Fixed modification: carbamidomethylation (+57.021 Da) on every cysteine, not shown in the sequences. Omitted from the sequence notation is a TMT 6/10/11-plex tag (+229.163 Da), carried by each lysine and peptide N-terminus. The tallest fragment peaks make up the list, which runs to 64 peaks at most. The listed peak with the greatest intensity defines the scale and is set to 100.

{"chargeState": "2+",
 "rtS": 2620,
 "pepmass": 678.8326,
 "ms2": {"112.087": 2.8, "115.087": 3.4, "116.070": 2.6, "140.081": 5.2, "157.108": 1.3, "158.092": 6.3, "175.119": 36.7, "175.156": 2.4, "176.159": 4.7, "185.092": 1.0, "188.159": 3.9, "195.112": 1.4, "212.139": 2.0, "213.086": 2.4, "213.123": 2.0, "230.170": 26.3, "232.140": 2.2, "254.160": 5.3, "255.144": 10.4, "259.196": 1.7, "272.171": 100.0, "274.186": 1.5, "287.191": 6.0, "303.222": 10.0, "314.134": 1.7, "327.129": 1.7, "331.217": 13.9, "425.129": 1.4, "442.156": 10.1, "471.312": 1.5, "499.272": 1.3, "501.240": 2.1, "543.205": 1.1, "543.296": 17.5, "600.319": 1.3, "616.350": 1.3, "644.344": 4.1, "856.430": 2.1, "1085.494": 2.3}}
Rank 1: TPDTPN(deam)NDPR
Certainty: 0.98
Could also be: none
PTMs: deamidation on N6
Chemical formula: C53[13C]4H90N15[15N]O22
Error: -1.0 ppm
Matched intensity: 85%
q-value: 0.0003
From protein: Serine/threonine-protein kinase N2 (PKN2, Q16513)
Observed mass: 1355.651 Da
Order taken from the database: P2-D3, P5-N6, N7-D8
Identified fragments:
* 112.087 = immonium R-NH3
* 157.108 = y1-H2O
* 158.092 = y1-NH3
* 175.119 = y1
* 185.092 = internal PD-CO
* 213.086 = internal PD
* 230.170 = intact tag
* 254.160 = y2-H2O
* 255.144 = y2-NH3
* 272.171 = y2
* 303.222 = a1
* 314.134 = internal PDT
* 327.129 = internal PN(deam)N
* 331.217 = b1
* 442.156 = internal PN(deam)ND
* 501.240 = y4
* 543.296 = b3
* 616.350 = a4
* 644.344 = b4
* 856.430 = b6
* 1085.494 = b8

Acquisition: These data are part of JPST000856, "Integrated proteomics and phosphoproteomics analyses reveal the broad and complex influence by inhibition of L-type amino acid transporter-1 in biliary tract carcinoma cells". This one is from Homo sapiens. The sample: strain: KKU-213; material: biliary tract cancer cells; extract: whole proteome. Peptides were generated by digestion with trypsin. Instrument of acquisition: Q Exactive.